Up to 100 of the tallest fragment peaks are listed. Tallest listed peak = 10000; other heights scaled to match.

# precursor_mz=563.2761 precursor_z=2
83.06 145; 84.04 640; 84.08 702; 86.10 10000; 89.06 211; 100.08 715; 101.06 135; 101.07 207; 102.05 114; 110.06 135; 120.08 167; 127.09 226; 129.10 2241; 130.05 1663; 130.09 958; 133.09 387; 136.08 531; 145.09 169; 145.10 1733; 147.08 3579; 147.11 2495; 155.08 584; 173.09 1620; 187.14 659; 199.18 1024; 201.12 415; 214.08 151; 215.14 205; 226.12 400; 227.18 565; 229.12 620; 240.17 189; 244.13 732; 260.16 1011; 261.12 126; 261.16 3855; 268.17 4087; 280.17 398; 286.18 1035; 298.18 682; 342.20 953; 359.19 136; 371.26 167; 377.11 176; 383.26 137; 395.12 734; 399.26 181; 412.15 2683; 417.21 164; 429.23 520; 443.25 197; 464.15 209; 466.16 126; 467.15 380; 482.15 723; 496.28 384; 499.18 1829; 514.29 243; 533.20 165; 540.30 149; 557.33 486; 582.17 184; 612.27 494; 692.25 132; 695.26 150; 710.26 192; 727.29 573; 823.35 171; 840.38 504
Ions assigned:
- 147.11: y1 +K
- 261.16: y2 +N
- 412.15: y3 +C(triox)
- 499.18: y4 +S
- 612.27: y5 +L
- 727.29: y6 +D
- 840.38: y7 +L
- 173.09: b2 +AT
- 286.18: b3 +I
- 399.26: b4 +L
- 514.29: b5 +D
- 129.10: y1-H2O
- 130.09: y1-NH3
- 244.13: y2-NH3
- 395.12: y3-NH3
- 482.15: y4-NH3
- 710.26: y6-NH3
- 823.35: y7-NH3
- 155.08: b2-H2O
- 268.17: b3-H2O
- 496.28: b5-H2O
- 145.10: a2
- 371.26: a4
- 187.14: internal-TI-CO
- 199.18: internal-IL-CO
- 201.12: internal-LS
- 215.14: internal-TI
- 227.18: internal-IL
- 229.12: internal-LD
- 342.20: internal-ILD
- 429.23: internal-LDLS
- 443.25: internal-TILD
- 466.16: internal-LSC(triox)N
- 467.15: internal-DLSC(triox)
- 84.08: K-NH3 immonium
- 86.10: L/I immonium
Ranking: {"ATILDLSC(triox)NK": "90%"}
Modifications: trioxidation on C8 | Formula: C45H80N12O19S | Theoretical neutral mass: 1124.5383 Da | Precursor mass error: -0.6 ppm | Share of listed intensity explained: 76% | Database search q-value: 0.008 | Organism: Homo sapiens | Precursor neutral mass: 1124.538 Da

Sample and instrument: Species of origin: Homo sapiens. HEK293T cells transfected with USP18 ± 6HF-ISG15; anti-FLAG IP, SDS-PAGE, USP18 band excised, in-gel trypsin digest, C18 desalting; Easy nLC 1200, EasySpray C18 45 min gradient, Q Exactive HF DDA top15 HCD. Sample conditions: strain: HEK293T; material: cells (immunoprecipitate gel band); extract: anti-FLAG immunoprecipitation. The protein sample was treated with trypsin for digestion. MS/MS on Q Exactive HF, fragmentation by HCD.